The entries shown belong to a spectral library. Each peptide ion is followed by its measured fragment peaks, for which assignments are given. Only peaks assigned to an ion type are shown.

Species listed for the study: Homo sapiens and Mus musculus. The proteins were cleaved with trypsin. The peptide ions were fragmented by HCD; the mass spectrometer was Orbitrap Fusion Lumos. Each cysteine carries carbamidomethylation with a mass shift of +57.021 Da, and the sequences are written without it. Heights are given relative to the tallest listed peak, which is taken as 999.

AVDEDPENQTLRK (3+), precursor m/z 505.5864
493.276|999 (y8^2)
672.824|681 (y11^2)
143.118|556 (a2)
985.542|288 (y8)
550.789|179 (y9^2)
759.447|148 (y6)
171.113|136 (b2)
615.310|120 (y10^2)
245.077|115 (internal-DE)
217.082|89 (internal-DE-28)
360.104|87 (internal-DED)
484.763|81 (y8-17^2)
888.490|75 (y7)
517.346|69 (y4)
1100.568|66 (y9)
645.405|60 (y5)
606.305|57 (y10-18^2)
664.313|55 (y11-17^2)
722.358|47 (y12^2)
227.103|46 (internal-PE)
663.818|43 (y11-18^2)
484.270|39 (y8-18^2)
968.517|39 (y8-17)
303.214|35 (y2)
286.140|31 (b3)
742.421|28 (y6-17)
542.277|26 (y9-17^2)
416.299|26 (y3)
199.108|26 (internal-PE-28)
215.103|24 (internal-VD)
341.146|24 (internal-PEN)
380.228|22 (y6^2)
147.113|21 (y1)
342.094|19 (internal-DED-18)
871.465|16 (y7-17)
444.749|15 (y7^2)
541.784|15 (y9-18^2)
435.744|14 (y7-18^2)
469.205|12 (internal-PENQ)
457.157|12 (internal-DEDP)
342.130|12 (internal-EDP)
227.067|12 (internal-DE-18)
967.530|11 (y8-18)
Probability correct: 99%

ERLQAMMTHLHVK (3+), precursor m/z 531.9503
598.332|999 (b5)
729.372|887 (b6)
674.836|771 (b11^2)
734.432|621 (y6)
525.948|596 (prec-18^3)
865.472|508 (y7)
147.113|488 (y1)
633.384|436 (y5)
1211.602|397 (b10)
549.764|390 (b9^2)
860.413|382 (b7)
961.460|351 (b8)
496.325|345 (y4)
383.241|315 (y3)
606.306|310 (b10^2)
724.370|277 (b12^2)
317.196|251 (y5^2)
246.182|243 (y2)
527.295|209 (b4)
367.720|186 (y6^2)
701.375|161 (a6)
570.336|159 (a5)
943.449|141 (b8-18)
483.237|133 (internal-MTHL)
488.936|132 (y12^3)
1098.519|124 (b9)
299.670|123 (b5^2)
251.151|119 (internal-HL)
832.417|119 (a7)
540.759|119 (b9-18^2)
996.512|118 (y8)
665.830|113 (b11-18^2)
237.135|100 (internal-HV)
433.240|99 (y7^2)
255.146|99 (b4-18^2)
1183.608|91 (a10)
350.220|79 (internal-LHV)
933.464|79 (a8)
264.151|73 (b4^2)
Probability correct: 98%

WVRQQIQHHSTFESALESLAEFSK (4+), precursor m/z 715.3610
910.451|999 (y8)
918.451|940 (b15^2)
781.410|759 (y7)
909.447|604 (b15-18^2)
581.294|591 (y5)
873.928|553 (b14-18^2)
882.933|328 (b14^2)
839.417|318 (b13^2)
974.993|297 (b16^2)
694.378|238 (y6)
588.958|225 (b14^3)
381.214|204 (y3)
1023.536|201 (y9)
892.441|200 (y8-18)
510.257|188 (y4)
1074.026|170 (b18-18^2)
559.947|128 (b13^3)
234.145|119 (y2)
774.897|115 (b12^2)
1039.516|104 (b17^2)
701.361|101 (b11^2)
1076.573|100 (b8)
692.356|88 (b11-18^2)
243.135|83 (internal-LE)
612.637|70 (b15^3)
939.516|62 (b7)
1083.032|59 (b18^2)
766.392|56 (b12-18^2+i)
765.891|54 (b12-18^2)
215.139|54 (internal-LE-28)
966.489|50 (b16-17^2)
1005.534|47 (y9-18)
147.113|46 (y1)
401.204|46 (internal-ESAL)
492.247|46 (y4-18)
763.400|39 (y7-18)
Probability correct: 99%